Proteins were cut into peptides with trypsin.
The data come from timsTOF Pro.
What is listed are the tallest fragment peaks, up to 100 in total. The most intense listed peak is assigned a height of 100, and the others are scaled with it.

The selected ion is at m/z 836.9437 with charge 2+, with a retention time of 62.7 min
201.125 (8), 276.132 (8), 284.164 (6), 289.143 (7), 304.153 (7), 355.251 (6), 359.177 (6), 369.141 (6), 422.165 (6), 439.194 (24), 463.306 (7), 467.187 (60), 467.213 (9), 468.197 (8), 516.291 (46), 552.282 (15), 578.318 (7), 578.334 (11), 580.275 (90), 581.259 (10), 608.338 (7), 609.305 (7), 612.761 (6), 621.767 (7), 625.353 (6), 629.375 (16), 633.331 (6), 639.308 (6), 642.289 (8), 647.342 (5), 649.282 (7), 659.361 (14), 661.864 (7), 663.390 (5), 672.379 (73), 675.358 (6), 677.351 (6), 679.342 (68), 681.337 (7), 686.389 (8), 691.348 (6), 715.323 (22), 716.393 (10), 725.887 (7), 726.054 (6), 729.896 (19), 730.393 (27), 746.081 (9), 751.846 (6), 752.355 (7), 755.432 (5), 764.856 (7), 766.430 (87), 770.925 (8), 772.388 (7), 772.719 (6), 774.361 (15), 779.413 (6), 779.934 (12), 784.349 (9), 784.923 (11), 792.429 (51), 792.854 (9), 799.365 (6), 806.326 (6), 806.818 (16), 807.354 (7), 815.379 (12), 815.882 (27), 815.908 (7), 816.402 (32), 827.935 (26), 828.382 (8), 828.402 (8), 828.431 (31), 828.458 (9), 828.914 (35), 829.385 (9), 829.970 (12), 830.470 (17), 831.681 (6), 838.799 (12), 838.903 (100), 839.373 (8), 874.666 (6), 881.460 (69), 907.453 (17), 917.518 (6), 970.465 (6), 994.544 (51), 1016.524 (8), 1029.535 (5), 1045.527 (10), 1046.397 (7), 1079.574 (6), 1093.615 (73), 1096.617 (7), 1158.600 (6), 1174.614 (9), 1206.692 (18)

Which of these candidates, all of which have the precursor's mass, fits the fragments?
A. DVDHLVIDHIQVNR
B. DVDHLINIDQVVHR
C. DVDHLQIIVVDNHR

Answer: A (DVDHLVIDHIQVNR).

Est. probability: 99%
Ion assignments:
516.29,y4
629.38,y5 +I
766.43,y6 +H
881.46,y7 +D
994.54,y8 +I
1093.62,y9 +V
1206.69,y10 +L
672.38,y11^2 +H
729.90,y12^2 +D
467.19,b4
580.28,b5 +L
679.34,b6 +V
792.43,b7 +I
907.45,b8 +D
770.93,y13-17^2
439.19,a4
552.28,a5
827.94,prec-18^2
828.43,prec-17^2
463.31,HLVI internal
730.39,y12^2 iso1